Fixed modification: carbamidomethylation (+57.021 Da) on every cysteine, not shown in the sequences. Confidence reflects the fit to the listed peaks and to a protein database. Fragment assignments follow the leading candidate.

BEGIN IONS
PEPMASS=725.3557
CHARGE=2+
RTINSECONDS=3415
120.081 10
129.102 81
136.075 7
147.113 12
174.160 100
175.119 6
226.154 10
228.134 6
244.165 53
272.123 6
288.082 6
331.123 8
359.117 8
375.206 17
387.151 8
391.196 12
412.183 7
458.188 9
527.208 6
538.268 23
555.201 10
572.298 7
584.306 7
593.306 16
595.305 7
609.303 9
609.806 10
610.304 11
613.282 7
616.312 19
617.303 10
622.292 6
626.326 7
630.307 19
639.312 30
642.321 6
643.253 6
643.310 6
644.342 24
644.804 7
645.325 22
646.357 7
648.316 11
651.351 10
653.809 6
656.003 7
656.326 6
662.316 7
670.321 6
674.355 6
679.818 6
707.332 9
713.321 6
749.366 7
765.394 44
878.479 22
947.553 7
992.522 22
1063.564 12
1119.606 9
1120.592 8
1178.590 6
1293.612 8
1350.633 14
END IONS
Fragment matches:
147.113 y1
244.165 y2
375.206 y3
538.268 y4
651.351 y5
765.394 y6
878.479 y7
992.522 y8
1063.564 y9
1178.590 y10
1293.612 y11
1350.633 y12
272.123 b3
387.151 b4
458.188 b5
226.154 y2-H2O
555.201 b6-NH3
129.102 a2
228.134 internal NI
288.082 internal GDD
359.117 internal GDDA
391.196 internal NIY
136.075 imm Y
Peptide: VGDDANINIYMPK
P(correct): 0.99
Formula: C63H100N16O21S | Calculated mass: 1448.6970 Da | Matched intensity: 46% | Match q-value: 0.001 | Observed mass: 1448.697 Da | Order not shown by the fragments: none

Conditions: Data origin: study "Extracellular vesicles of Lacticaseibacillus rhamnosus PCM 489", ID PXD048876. Sample details: organism: Lacticaseibacillus rhamnosus; strain: PCM 489; material: extracellular vesicles; medium: MRS agar. Digestion protease: trypsin. Instrument for these spectra: Q Exactive HF.